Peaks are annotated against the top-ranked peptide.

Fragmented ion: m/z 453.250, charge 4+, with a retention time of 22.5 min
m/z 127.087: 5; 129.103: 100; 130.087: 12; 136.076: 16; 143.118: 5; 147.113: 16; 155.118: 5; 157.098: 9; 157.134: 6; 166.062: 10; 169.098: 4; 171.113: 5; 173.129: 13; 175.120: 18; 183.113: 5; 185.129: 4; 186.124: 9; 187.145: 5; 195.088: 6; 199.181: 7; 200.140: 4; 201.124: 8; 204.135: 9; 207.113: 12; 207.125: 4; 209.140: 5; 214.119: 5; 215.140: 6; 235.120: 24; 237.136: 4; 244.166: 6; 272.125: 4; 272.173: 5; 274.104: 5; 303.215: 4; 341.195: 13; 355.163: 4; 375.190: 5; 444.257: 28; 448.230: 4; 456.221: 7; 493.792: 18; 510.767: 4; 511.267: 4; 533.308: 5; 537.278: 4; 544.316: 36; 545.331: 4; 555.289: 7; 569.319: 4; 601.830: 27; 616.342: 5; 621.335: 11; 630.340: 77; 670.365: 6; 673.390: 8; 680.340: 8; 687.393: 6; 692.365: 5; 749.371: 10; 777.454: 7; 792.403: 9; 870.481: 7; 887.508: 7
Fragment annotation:
- 147.113: y1
- 204.135: y2
- 341.195: y3
- 456.221: y4
- 555.289: y5
- 749.371: y7
- 375.190: y7++
- 510.767: y10++
- 244.166: b2
- 171.113: b3++
- 129.103: y1-H2O
- 130.087: y1-NH3
- 186.124: y2-H2O
- 537.278: y5-H2O
- 511.267: y10++ 13C
Top hit: TK(me)PHVNVGTIGHVDHGK, unlikely, 35%

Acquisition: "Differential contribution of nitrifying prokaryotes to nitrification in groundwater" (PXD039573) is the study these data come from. Recorded for this sample: material: groundwater filter biomass (0.2 µm); setting: karstic carbonate rock aquifer groundwater; extract: phenol-chloroform protein extract, in-gel tryptic digest. Protein digestion was performed with trypsin. Acquisition: HCD on Q Exactive HF.